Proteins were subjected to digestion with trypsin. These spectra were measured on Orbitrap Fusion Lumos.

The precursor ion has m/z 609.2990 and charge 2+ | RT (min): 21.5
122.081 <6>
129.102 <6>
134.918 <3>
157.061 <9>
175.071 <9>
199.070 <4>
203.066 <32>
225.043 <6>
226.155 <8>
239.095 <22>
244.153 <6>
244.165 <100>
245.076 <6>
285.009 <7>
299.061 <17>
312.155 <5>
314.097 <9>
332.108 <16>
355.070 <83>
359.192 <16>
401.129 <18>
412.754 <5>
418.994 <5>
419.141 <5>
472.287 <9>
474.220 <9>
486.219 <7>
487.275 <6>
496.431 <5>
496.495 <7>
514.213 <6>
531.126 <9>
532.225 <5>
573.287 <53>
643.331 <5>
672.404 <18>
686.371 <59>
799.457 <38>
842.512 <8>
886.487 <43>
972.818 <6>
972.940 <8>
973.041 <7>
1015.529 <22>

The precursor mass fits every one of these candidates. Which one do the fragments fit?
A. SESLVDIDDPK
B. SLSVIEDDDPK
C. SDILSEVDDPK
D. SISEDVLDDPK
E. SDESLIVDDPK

SDESLIVDDPK, option E. Counting the matched b and y ions gives 3 for A, 3 for B, 6 for C, 5 for D and 12 for E.

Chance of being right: 0.99
Fragment assignments: y(2) at 244.17; y(3) at 359.19; y(4) at 474.22; y(5) at 573.29; y(6) at 686.37; y(7) at 799.46; y(8) at 886.49; y(9) at 1015.53; b(2) at 203.07; b(3) at 332.11; b(4) at 419.14; b(5) at 532.23; y(1)-H2O at 129.10; y(2)-H2O at 226.16; b(3)-H2O at 314.10; b(4)-H2O at 401.13; b(5)-H2O at 514.21; a(2) at 175.07; internal DE at 245.08